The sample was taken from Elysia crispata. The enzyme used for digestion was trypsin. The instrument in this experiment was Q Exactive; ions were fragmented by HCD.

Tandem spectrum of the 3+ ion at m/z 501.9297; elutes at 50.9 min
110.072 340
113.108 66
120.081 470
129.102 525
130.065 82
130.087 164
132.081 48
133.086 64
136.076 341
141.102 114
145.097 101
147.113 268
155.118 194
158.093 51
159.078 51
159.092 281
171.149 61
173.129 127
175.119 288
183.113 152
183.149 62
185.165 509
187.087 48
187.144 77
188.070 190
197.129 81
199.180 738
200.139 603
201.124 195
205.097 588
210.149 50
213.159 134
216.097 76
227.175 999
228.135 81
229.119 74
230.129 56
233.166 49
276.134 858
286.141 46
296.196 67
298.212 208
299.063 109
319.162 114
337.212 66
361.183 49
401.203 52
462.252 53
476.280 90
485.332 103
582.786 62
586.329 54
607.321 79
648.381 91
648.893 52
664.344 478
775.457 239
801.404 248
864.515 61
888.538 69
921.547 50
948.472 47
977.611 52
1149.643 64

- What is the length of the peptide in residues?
  A total of 13 residues.

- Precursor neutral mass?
  1502.767 Da, found by subtracting 1.00728 from the m/z and multiplying the difference by 3.

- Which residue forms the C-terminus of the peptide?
  R, arginine.

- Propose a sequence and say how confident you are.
  NLLTNFHGMSLTR
Certainty: 99%

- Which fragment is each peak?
  110.07 H immonium, 120.08 F immonium, 158.09 y1-NH3, 175.12 y1, 200.14 a2, 228.14 b2, 230.13 y4-NH3++, 401.20 y7++, 476.28 y4, 607.32 y5, 664.34 y6, 801.40 y7, 948.47 y8

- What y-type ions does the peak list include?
  y1, y4, y5, y6, y7 and y8.

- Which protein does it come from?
  Small ribosomal subunit protein eS1 (RRG08_035075, A0AAE1DLB7), residues 95 to 107.

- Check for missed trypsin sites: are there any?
  No site was missed.